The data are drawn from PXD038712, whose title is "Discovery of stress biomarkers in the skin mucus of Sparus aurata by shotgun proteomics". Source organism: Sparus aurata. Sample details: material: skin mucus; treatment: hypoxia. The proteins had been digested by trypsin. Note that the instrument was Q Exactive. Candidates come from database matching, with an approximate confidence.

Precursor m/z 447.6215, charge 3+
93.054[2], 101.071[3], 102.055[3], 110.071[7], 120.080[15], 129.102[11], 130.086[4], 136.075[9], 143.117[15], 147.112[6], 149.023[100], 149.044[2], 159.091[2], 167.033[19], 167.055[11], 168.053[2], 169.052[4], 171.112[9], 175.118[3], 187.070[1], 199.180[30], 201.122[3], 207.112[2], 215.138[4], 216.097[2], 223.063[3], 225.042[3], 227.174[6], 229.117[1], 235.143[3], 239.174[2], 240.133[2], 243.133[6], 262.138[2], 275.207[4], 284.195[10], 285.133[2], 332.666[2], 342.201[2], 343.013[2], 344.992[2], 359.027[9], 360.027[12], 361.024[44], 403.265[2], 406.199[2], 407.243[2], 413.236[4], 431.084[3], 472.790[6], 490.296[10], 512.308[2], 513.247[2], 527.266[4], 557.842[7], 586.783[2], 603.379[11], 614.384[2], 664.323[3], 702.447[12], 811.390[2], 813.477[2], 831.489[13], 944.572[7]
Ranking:
1) LIGLLEVLSQKK [99%]
Share of listed intensity explained: 32%; Backbone bonds with an ion: 11 of 11; Precursor neutral mass: 1339.843 Da
Peaks accounted for: {"147.112": "y1 +K", "275.207": "y2 +K", "403.265": "y3 +Q", "490.296": "y4 +S", "603.379": "y5 +L", "702.447": "y6 +V", "831.489": "y7 +E", "944.572": "y8 +L", "472.790": "y8++", "557.842": "y10++ +GL", "614.384": "y11++ +I", "227.174": "b2 +LI", "284.195": "b3 +G", "129.102": "y1-H2O", "130.086": "y1-NH3", "813.477": "y7-H2O", "407.243": "y7-H2O++", "199.180": "a2", "342.201": "internal LEV", "413.236": "internal GLLE", "101.071": "immonium Q", "102.055": "immonium E"}